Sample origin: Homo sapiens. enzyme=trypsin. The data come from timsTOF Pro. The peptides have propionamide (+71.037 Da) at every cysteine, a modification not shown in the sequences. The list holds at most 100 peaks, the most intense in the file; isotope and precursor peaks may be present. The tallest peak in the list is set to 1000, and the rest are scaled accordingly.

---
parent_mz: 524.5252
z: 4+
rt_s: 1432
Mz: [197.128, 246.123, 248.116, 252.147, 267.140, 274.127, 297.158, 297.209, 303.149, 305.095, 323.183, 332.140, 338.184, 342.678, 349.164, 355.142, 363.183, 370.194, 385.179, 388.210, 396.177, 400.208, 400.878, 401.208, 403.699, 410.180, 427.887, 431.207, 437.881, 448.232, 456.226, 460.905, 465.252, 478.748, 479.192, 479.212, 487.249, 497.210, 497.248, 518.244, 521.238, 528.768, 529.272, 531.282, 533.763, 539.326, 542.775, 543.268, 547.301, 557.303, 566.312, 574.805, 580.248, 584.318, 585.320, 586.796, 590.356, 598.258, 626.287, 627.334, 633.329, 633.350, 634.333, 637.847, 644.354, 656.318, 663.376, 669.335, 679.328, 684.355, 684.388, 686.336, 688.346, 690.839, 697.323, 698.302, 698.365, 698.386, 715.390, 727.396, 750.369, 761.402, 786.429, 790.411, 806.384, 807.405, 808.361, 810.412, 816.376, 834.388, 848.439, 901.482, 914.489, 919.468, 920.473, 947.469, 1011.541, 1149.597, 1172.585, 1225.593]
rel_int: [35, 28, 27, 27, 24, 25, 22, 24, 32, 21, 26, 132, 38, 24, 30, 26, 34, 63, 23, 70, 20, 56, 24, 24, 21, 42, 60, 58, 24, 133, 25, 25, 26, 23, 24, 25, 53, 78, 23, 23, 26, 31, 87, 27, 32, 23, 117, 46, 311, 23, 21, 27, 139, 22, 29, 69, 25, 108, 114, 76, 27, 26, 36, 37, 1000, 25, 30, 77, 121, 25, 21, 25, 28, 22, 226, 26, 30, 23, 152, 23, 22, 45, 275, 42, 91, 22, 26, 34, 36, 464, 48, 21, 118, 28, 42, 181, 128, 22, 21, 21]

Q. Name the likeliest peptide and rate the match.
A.
  HASGGSTVHIHPQAAPVVCR	very strong, 99%

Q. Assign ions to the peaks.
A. 349.164 is y2 +CR | 448.232 is y3 +V | 547.301 is y4 +V | 644.354 is y5 +P | 715.390 is y6 +A | 786.429 is y7 +A | 914.489 is y8 +Q | 1011.541 is y9 +P | 574.805 is y10++ +H | 410.180 is b5 | 497.210 is b6 +S | 598.258 is b7 +T | 697.323 is b8 +V | 834.388 is b9 +H | 947.469 is b10 +I | 542.775 is b11++ +H | 690.839 is b14++ +PQA | 332.140 is y2-NH3 | 431.207 is y3-NH3 | 627.334 is y5-NH3 | 698.365 is y6-NH3 | 580.248 is b7-H2O | 816.376 is b9-H2O | 533.763 is b11-H2O++ | 669.335 is a8 | 919.468 is a10 | 197.128 is int(PV) | 297.158 is int(PQA) | 338.184 is int(TVH) | 388.210 is int(HIH)